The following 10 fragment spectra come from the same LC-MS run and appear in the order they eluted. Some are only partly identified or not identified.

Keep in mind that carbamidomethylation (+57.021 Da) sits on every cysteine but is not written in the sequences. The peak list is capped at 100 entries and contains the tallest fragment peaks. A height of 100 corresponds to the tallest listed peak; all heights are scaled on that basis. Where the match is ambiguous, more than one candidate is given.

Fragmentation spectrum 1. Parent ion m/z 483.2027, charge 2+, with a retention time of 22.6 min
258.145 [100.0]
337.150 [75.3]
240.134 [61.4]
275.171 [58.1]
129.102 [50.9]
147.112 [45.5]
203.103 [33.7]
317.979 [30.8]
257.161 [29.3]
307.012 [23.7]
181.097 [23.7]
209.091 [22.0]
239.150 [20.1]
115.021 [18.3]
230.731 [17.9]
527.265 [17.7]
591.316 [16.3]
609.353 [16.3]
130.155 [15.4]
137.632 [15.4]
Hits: no reliable match

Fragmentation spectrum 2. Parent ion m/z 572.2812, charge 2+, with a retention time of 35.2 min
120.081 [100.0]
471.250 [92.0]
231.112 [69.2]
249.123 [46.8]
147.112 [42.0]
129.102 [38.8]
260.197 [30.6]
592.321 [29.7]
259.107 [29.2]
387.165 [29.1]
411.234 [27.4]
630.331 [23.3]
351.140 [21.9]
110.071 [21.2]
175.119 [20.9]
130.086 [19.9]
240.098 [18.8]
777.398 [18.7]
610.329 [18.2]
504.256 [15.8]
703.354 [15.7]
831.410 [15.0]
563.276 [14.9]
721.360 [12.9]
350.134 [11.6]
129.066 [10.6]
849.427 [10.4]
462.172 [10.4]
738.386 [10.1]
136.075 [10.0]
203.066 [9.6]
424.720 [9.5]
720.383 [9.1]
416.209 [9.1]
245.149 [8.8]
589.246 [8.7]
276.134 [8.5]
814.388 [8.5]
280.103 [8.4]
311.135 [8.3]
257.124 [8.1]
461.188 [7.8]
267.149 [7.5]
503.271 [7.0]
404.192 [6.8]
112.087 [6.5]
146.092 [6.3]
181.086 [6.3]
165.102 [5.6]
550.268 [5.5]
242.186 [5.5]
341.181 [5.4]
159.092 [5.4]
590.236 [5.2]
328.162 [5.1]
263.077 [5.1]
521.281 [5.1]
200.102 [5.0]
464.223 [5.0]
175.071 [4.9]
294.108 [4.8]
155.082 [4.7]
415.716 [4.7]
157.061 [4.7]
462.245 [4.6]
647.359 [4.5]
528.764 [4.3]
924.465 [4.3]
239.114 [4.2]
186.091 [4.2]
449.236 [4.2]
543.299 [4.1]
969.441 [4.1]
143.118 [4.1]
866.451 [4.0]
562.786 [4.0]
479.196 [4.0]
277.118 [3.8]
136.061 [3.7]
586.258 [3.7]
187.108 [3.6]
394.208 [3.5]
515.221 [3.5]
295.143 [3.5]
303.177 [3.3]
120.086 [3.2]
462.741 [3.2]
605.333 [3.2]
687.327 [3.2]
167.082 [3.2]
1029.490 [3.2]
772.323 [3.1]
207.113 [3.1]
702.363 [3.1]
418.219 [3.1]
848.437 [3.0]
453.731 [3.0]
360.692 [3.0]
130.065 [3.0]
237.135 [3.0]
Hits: {"SDFFSTRAGR": "moderate, 75%"}
Matched peaks: {"y1": 175.119, "y3": 303.177, "y6": 647.359, "y8++": 471.250, "y9++": 528.764, "b2": 203.066, "b3": 350.134, "b9": 969.441, "y5-NH3": 543.299, "y6-NH3": 630.331, "y7-NH3": 777.398, "y8-NH3": 924.465, "y8-H2O++": 462.245, "y8-NH3++": 462.741, "b4-H2O": 479.196, "a2": 175.071, "p-H2O++": 563.276, "imm. R-NH3": 112.087, "imm. F": 120.081}

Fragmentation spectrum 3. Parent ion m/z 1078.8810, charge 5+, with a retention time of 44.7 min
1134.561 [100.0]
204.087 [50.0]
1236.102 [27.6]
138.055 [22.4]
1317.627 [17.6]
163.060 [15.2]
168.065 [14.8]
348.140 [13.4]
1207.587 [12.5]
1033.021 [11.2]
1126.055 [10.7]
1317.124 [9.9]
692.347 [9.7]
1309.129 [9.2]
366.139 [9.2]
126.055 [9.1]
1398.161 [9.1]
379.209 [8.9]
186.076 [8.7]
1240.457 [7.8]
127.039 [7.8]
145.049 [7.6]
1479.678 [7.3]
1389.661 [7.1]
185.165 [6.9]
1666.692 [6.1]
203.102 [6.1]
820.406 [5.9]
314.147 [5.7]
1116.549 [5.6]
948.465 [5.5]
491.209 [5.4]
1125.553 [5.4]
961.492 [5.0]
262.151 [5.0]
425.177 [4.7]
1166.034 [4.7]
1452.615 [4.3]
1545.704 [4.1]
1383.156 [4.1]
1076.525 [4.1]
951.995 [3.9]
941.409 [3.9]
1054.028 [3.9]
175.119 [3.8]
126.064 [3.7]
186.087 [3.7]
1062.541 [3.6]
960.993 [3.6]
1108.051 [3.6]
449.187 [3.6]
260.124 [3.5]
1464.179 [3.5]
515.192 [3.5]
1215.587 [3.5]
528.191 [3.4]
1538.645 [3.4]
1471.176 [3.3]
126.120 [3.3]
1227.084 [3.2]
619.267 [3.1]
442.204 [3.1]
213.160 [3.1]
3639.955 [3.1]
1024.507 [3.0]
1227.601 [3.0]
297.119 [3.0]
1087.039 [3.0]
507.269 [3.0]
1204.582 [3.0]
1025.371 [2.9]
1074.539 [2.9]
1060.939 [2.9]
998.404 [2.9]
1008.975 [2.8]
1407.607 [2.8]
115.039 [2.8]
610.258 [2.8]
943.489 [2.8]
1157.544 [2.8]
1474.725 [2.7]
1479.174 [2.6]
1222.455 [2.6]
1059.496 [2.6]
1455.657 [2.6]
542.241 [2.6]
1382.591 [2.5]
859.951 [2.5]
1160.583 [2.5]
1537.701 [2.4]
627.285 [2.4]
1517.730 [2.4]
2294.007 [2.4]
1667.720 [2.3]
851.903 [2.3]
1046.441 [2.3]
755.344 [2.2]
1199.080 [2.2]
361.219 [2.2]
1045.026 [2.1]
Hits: none found

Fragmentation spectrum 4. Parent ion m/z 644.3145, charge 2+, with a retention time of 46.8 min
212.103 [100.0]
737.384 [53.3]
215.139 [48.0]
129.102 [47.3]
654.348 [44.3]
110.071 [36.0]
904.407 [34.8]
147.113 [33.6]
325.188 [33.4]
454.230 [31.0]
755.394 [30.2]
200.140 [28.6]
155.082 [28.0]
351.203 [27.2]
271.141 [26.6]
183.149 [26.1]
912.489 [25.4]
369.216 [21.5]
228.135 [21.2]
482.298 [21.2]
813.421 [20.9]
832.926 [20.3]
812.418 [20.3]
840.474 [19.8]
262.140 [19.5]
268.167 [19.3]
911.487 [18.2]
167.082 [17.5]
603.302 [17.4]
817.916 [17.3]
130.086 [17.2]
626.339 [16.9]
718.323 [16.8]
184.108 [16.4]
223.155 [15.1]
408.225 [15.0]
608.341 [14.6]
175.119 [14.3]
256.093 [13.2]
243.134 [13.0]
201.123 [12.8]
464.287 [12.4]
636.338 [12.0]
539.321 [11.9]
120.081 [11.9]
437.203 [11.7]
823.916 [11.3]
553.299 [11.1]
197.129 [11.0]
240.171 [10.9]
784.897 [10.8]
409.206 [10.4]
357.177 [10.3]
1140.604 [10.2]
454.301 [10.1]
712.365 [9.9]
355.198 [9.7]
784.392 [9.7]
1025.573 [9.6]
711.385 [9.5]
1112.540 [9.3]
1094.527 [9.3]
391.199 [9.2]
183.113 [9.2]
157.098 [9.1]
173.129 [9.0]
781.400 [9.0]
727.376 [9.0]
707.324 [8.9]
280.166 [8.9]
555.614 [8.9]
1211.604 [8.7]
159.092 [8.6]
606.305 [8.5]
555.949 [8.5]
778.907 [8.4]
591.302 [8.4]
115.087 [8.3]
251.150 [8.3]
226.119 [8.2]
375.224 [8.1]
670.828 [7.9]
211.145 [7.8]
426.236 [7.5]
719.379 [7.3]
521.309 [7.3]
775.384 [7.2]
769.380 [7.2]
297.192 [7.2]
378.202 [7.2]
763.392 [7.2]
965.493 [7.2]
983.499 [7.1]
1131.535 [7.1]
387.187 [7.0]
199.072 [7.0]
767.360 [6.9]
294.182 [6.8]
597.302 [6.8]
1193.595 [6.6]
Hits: {"GVNIWDGFSHR": "moderate, 80%"}
Matched peaks: {"y1": 175.119, "y5": 603.302, "y6": 718.323, "y7": 904.407, "y9": 1131.535, "b2": 157.098, "b3": 271.141, "a2": 129.102, "imm. H": 110.071, "imm. F": 120.081, "imm. W": 159.092}

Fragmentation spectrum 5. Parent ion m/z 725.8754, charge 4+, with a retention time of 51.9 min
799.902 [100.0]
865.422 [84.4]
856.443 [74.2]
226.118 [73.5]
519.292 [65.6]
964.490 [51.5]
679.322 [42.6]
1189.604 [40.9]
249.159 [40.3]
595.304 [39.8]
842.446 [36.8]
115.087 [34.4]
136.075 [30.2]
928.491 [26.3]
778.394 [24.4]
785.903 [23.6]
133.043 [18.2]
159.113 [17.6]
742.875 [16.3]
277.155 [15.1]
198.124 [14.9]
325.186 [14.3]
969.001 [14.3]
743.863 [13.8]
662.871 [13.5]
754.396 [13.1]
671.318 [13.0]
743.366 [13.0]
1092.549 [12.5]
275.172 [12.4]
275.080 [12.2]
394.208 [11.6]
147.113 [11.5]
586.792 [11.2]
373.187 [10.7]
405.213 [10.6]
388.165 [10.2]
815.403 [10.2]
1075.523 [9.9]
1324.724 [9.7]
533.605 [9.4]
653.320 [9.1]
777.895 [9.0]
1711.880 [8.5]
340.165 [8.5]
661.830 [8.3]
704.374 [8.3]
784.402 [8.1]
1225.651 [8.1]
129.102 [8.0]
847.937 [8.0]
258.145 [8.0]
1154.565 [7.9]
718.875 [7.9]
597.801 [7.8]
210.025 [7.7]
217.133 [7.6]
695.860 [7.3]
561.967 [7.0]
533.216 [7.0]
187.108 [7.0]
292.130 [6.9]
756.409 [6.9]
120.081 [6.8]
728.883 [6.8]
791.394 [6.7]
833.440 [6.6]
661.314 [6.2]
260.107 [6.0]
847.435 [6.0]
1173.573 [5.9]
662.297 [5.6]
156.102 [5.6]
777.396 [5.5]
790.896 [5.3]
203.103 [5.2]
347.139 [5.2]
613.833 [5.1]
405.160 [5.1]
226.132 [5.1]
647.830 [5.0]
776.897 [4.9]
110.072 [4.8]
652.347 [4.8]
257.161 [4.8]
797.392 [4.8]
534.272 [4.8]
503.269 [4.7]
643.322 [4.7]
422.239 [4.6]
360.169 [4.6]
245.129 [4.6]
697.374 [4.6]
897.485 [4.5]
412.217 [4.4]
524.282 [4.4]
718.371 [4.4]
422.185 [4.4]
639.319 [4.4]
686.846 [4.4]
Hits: no peptide assigned

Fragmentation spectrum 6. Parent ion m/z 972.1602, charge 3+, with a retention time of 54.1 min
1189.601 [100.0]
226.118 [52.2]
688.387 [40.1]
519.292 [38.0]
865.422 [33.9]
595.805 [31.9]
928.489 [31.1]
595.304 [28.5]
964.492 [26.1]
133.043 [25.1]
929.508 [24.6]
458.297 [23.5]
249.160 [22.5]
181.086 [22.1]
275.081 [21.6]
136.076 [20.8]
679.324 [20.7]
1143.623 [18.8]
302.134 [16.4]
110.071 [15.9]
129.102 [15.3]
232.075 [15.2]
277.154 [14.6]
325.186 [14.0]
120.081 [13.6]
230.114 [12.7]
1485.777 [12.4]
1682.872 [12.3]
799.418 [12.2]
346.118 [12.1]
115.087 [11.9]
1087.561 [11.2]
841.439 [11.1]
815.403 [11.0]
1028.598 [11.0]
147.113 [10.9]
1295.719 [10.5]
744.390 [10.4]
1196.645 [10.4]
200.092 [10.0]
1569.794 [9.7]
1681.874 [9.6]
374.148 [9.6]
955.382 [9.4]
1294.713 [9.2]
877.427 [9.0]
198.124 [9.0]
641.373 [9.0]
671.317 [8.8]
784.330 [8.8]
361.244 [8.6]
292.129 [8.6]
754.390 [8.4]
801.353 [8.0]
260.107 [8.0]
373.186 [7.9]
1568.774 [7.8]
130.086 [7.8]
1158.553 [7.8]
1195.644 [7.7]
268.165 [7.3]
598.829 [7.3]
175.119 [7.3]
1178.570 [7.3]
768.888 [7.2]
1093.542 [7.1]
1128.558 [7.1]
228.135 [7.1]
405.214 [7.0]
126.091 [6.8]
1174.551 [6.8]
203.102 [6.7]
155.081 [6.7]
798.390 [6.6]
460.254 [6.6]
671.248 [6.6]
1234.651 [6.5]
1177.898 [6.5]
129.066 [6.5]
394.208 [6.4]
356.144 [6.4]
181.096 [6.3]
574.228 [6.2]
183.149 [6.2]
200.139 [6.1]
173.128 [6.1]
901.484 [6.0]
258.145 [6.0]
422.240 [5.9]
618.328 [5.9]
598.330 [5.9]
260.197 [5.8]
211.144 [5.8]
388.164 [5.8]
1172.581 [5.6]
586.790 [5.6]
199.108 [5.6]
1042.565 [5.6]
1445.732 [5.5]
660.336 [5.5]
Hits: unassigned

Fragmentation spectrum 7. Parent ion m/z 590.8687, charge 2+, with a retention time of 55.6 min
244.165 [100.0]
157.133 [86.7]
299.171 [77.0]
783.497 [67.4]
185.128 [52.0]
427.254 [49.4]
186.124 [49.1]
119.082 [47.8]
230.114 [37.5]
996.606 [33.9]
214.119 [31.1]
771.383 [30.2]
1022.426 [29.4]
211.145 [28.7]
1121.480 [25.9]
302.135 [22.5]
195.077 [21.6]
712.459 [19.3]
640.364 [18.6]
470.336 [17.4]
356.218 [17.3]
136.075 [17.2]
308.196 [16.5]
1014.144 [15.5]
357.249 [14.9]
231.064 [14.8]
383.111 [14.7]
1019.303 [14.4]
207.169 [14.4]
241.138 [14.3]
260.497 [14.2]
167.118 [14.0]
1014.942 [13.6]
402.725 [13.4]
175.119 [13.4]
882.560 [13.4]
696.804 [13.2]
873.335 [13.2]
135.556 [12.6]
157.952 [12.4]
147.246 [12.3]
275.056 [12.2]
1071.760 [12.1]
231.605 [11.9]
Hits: {"ALNVALEIIPK": "very high, 98%"}
Molecular formula: C55H97N13O15
Precursor error: +0.1 ppm
Cleavages seen: 7 of 10
Order not fixed by the main ion series: A1-L2, L6-E7, P10-K11
Matched peaks: {"y2": 244.165, "y3": 357.249, "y4": 470.336, "y6": 712.459, "y7": 783.497, "y8": 882.560, "y9": 996.606, "b2": 185.128, "b3": 299.171, "b2-H2O": 167.118, "a2": 157.133, "internal NV-CO": 186.124, "internal IP": 211.145, "internal NV": 214.119, "internal LEI": 356.218, "internal ALEI": 427.254}

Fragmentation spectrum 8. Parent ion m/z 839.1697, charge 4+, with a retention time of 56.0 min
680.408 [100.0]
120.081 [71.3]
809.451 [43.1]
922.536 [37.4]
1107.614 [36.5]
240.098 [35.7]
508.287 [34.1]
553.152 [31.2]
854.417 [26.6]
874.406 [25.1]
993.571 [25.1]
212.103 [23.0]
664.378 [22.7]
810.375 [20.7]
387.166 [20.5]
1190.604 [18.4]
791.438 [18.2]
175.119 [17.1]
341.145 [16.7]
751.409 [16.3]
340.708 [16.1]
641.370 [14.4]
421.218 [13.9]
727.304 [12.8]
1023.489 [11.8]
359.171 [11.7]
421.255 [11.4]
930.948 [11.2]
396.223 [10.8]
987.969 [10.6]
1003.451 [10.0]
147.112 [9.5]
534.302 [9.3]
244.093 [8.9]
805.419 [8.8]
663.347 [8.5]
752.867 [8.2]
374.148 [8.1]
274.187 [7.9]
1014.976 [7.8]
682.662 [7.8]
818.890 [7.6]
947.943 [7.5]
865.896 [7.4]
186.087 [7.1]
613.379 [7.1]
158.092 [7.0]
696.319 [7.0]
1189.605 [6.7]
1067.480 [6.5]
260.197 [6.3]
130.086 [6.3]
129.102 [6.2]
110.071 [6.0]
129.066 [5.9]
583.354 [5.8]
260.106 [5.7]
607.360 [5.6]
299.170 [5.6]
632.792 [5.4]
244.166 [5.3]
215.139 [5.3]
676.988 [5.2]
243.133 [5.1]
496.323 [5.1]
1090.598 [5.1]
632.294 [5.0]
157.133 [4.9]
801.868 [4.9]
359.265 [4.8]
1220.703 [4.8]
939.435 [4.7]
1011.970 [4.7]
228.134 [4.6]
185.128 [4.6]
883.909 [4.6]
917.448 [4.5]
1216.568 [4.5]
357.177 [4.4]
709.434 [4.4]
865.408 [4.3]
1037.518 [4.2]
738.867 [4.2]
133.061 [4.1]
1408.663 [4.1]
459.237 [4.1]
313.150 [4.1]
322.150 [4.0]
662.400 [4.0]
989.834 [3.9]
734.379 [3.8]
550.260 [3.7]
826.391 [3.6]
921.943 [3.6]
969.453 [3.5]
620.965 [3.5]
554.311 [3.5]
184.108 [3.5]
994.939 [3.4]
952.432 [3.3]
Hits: no peptide assigned

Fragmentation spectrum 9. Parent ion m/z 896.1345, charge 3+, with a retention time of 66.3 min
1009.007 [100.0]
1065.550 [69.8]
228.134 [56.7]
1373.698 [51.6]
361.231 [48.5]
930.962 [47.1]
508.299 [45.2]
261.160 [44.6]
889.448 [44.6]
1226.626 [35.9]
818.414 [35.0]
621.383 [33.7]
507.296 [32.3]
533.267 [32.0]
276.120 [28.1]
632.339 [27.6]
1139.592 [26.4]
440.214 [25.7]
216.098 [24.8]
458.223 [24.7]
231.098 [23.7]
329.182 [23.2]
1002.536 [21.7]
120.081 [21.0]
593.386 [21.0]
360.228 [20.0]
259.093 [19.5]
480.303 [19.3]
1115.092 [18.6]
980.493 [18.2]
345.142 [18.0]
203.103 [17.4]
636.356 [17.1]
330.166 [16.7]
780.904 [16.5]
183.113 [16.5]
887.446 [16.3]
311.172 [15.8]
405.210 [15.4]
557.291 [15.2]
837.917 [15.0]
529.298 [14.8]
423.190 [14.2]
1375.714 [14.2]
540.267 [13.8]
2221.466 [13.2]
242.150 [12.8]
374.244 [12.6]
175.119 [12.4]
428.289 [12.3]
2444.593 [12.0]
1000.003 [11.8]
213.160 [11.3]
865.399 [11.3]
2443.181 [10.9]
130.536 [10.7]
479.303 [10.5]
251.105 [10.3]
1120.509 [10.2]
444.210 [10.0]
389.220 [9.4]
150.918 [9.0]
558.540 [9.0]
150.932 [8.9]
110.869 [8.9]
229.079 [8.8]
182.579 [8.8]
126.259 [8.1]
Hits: {"LNTEVLGVSVDSVFSHLAWVQTER": "very high, 99%"}
Molecular formula: C120H188N32O38
Precursor error: +2.0 ppm
Cleavages seen: 19 of 23
Order not fixed by the main ion series: L1-N2, D11-V13, T22-E23
Matched peaks: {"y1": 175.119, "y3": 405.210, "y4": 533.267, "y5": 632.339, "y6": 818.414, "y7": 889.448, "y8": 1002.536, "y9": 1139.592, "y10": 1226.626, "y11": 1373.698, "y14++": 837.917, "y15++": 887.446, "y16++": 930.962, "y17++": 980.493, "y18++": 1009.007, "y19++": 1065.550, "y20++": 1115.092, "b2": 228.134, "b3": 329.182, "b4": 458.223, "b5": 557.291, "y18-H2O++": 1000.003, "b3-H2O": 311.172, "b4-H2O": 440.214, "b5-NH3": 540.267, "a5": 529.298, "internal TE-CO": 203.103, "internal VL": 213.160, "internal NT": 216.098, "internal TE": 231.098, "internal TEV": 330.166, "internal NTE": 345.142, "internal NTEV": 444.210, "imm. F": 120.081}

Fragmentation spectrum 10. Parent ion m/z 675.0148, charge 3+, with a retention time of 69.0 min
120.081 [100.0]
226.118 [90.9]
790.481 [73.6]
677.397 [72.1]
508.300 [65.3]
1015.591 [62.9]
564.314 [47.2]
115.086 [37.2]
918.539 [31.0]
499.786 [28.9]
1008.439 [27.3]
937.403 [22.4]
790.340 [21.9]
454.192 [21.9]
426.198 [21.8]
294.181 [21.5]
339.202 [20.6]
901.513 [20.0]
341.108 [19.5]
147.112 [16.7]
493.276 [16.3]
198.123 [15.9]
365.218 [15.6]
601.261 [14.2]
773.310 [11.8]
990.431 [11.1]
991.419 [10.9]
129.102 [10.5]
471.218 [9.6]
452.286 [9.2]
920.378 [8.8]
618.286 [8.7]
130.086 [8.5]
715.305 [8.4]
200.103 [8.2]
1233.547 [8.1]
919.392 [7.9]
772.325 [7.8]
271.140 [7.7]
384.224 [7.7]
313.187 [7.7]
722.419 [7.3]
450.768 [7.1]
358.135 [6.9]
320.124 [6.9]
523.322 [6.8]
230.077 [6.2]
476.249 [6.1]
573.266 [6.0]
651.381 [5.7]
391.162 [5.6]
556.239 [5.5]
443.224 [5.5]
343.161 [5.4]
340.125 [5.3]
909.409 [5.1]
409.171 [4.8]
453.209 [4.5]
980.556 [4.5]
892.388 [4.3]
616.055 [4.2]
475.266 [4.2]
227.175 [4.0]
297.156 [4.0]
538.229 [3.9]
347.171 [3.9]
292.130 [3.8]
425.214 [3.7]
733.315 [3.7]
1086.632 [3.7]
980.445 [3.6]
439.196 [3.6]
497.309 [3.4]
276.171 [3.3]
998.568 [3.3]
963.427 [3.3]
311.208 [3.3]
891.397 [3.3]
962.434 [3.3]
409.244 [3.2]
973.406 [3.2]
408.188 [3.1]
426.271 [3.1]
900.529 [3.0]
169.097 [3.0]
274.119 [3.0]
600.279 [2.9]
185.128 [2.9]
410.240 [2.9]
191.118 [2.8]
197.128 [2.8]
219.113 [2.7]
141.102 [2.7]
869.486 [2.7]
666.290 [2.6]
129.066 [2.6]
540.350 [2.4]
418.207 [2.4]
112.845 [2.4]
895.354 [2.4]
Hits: not identified

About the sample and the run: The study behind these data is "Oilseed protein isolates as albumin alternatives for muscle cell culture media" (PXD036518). Experimental condition: organism: Brassica napus; material: rapeseed protein isolate; extract: alkaline extraction, acid precipitation, soluble at pH 7.2, ultrafiltration 3 kDa. enzyme=trypsin. The instrument in this experiment was Orbitrap Exploris 480; ions were fragmented by HCD.